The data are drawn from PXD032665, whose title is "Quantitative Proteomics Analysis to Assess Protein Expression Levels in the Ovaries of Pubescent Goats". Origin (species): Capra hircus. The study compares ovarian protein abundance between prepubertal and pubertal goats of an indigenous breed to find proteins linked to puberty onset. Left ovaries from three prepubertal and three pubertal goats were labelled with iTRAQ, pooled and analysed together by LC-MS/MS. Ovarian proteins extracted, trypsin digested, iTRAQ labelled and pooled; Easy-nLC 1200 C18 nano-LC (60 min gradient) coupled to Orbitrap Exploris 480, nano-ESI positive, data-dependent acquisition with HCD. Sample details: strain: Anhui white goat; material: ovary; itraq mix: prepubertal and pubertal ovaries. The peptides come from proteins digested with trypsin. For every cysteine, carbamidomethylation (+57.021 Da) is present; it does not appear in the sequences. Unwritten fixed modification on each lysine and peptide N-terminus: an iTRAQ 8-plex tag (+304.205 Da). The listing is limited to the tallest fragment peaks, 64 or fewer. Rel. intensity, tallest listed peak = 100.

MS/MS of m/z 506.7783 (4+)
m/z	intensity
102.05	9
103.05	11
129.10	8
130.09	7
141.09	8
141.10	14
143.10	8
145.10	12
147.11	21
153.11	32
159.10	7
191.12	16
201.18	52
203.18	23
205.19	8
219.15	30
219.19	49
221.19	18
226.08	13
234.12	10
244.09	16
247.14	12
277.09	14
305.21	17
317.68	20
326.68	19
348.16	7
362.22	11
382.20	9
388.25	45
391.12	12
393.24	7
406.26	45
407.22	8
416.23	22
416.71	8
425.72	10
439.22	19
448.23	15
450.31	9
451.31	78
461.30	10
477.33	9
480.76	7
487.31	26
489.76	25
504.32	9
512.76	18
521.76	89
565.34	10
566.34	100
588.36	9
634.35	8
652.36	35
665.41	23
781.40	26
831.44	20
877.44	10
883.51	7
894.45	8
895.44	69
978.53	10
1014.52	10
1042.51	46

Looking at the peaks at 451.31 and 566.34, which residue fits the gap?
Gap of 115.03 observed, consistent with residue mass 115.03 for aspartate (D).

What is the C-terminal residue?
Residue: lysine (K).

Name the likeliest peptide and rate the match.
TVM(ox)ENFVAFVDK
Posterior probability: 99%

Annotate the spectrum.
y1	451.31
y2	566.34
y3	665.41
y5	883.51
b1	406.26
b3	652.36
b4	781.40
b5	895.44
b6	1042.51
b2-H2O	487.31
b3-CH4SO	588.36
b3-H2O	634.35
b5-CH4SO	831.44
b5-H2O	877.44
a2	477.33
a6	1014.52
Imm-E	102.05
tag ion	305.21

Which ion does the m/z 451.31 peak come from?
Ion: y1. m/z: 451.31. Corresponds to the last residue (K), charge 1+.

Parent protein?
Albumin (ALB, P02769, Bos taurus), residues 569 to 580; number of other genes with the same peptide: 3.